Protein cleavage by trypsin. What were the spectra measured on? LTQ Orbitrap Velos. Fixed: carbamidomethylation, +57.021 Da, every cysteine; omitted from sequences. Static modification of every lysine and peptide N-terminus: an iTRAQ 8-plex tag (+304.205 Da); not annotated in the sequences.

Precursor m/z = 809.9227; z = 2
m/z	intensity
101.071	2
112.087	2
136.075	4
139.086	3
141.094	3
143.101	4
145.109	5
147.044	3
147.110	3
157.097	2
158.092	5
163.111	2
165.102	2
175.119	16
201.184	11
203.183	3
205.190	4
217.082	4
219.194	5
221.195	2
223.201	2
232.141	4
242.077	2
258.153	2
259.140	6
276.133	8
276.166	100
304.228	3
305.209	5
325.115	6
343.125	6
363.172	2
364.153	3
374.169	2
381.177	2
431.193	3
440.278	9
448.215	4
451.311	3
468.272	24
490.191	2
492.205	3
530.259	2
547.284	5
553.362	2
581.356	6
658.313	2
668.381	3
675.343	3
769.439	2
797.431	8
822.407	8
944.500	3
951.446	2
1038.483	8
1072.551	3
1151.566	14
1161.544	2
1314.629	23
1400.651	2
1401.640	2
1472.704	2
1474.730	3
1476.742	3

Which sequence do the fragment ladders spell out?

From precursor m/z 809.9227 and charge 2+, the neutral mass comes to 1617.831 Da.

y series | from C-terminus | start H2O + H+ (19.018):
y1 175.119: +156.101 = R
y2 276.166: +101.047 = T
y4 448.215: +172.049 = a gap that fits D + G (order open)
y5 547.284: +99.069 = V
y6 675.343: +128.059 = Q
y7 822.407: +147.064 = F
y8 951.446: +129.039 = E
y9 1038.483: +87.037 = S
y10 1151.566: +113.083 = L/I
Mass difference, last y ion to MH+: 467.27 = Y with the terminal +304.21

b series, reading in from the N-terminus, initial value a proton (1.007):
b1 468.272: +467.265 = Y with the terminal +304.21
b2 581.356: +113.084 = L/I
b3 668.381: +87.025 = S
b4 797.431: +129.050 = E
b5 944.500: +147.069 = F
b6 1072.551: +128.051 = Q

What the steps support is YLSEFQV{172.049}TR; they leave the rest open. L = Leu or Ile.

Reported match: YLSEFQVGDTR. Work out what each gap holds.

The gap of 172.049 is GD, calculated 172.048.
Total: 1617.831 Da calculated, 1617.831 Da from the precursor.

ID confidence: almost certain, 99%
Fragment ions:
- 101.071: imm(Q)
- 112.087: imm(R-NH3)
- 136.075: imm(Y)
- 157.097: int. VG
- 158.092: y(1)-NH3
- 175.119: y(1)
- 217.082: int. SE
- 258.153: y(2)-H2O
- 259.140: y(2)-NH3
- 276.133: int. FQ
- 276.166: y(2)
- 305.209: cleaved tag
- 374.169: y(3)-NH3
- 431.193: y(4)-NH3
- 440.278: a(1)
- 448.215: y(4)
- 468.272: b(1)
- 492.205: int. SEFQ
- 530.259: y(5)-NH3
- 547.284: y(5)
- 553.362: a(2)
- 581.356: b(2)
- 658.313: y(6)-NH3
- 668.381: b(3)
- 675.343: y(6)
- 769.439: a(4)
- 797.431: b(4)
- 822.407: y(7)
- 944.500: b(5)
- 951.446: y(8)
- 1038.483: y(9)
- 1072.551: b(6)
- 1151.566: y(10)